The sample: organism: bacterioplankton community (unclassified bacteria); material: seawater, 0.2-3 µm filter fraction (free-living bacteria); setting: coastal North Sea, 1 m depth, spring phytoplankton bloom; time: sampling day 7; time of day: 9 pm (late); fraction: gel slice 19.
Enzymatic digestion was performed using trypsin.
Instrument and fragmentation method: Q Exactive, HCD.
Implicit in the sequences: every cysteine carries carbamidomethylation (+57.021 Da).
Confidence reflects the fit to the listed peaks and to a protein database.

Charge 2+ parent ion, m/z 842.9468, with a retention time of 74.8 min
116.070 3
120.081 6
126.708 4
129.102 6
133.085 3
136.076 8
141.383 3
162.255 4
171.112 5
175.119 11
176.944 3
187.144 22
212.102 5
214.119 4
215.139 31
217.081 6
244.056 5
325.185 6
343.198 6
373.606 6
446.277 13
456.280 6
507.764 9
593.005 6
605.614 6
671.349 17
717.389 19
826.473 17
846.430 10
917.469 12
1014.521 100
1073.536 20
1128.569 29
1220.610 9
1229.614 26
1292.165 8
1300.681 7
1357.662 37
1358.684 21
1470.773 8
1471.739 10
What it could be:
- TLIGATNPAEAAEGTIR [99%]
Modified residues: none; Calculated monoisotopic mass: 1683.8792 Da; Mass error: -0.1 ppm; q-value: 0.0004; Neutral mass: 1683.879 Da; Order taken from the database: T1-L2, G4-A5, A11-E13, G14-I16
What each peak is:
- 175.119: y(1)
- 446.277: y(4)
- 717.389: y(7)
- 846.430: y(8)
- 917.469: y(9)
- 1014.521: y(10)
- 507.764: y(10)++
- 1128.569: y(11)
- 1229.614: y(12)
- 1357.662: y(14)
- 215.139: b(2)
- 456.280: b(5)
- 187.144: a(2)
- 171.112: internal IG
- 212.102: internal NP
- 343.198: internal IGAT